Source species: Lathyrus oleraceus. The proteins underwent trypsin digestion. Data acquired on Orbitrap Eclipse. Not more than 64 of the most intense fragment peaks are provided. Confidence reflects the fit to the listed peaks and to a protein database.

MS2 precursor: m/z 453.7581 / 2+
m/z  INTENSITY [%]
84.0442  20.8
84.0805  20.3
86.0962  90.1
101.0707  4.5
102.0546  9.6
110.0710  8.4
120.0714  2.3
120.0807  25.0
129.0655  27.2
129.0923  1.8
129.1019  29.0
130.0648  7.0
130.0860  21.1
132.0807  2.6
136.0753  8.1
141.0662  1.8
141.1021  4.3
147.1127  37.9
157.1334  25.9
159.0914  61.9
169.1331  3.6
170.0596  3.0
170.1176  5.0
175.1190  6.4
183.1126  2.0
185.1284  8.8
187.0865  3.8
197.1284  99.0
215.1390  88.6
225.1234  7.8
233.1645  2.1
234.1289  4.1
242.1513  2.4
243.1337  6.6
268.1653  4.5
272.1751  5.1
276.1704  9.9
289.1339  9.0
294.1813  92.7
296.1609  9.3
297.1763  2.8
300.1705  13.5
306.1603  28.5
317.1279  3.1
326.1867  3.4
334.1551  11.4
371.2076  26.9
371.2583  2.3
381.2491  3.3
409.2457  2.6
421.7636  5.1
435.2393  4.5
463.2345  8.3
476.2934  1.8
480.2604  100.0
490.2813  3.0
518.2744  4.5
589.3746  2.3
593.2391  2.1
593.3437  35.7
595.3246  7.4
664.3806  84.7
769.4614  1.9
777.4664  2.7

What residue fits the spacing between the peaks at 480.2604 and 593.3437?
Subtraction gives 113.0833, which matches the residue mass of leucine or isoleucine (L/I) (113.0841).

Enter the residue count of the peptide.
It has 7 residues.

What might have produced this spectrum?
- EIALWFK [firm, 99%]

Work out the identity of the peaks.
84.04 → imm E-H2O
84.08 → imm K-NH3
86.10 → imm L/I
102.05 → a1+
120.08 → imm F
129.10 → y1-H2O+
130.09 → y1-NH3+
147.11 → y1+
157.13 → int. IA-CO
159.09 → imm W
185.13 → int. IA
215.14 → a2+
225.12 → b2-H2O+
243.13 → b2+
272.18 → int. LW-CO
276.17 → y2-H2O+
294.18 → y2+
296.16 → b3-H2O+
297.18 → y4++
300.17 → int. LW
306.16 → int. WF-CO
334.16 → int. WF
371.21 → int. ALW
409.25 → b4-H2O+
463.23 → y3-NH3+
480.26 → y3+
518.27 → int. ALWF
593.34 → y4+
595.32 → b5-H2O+
664.38 → y5+
777.47 → y6+

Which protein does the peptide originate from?
Nucleoside diphosphate kinase 2, chloroplastic (NDPK2, P47923, Pisum sativum), residues 207 to 213; the same sequence is also encoded elsewhere (other genes: 2).